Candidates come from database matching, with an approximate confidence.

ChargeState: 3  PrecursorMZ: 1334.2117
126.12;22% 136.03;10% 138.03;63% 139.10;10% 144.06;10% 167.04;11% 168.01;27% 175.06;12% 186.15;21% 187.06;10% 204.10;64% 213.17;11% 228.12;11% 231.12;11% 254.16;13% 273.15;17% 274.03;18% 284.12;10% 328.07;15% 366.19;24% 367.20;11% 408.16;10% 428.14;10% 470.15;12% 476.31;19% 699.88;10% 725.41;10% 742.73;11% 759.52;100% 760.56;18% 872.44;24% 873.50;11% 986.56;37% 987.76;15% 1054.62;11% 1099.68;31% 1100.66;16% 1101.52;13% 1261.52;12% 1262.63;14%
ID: not identified
Observed mass: 3999.613 Da

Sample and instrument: Organism(s): Mus musculus. The mass spectrometer was Orbitrap Fusion Lumos. The fragment scans are low resolution (about ±0.5 m/z).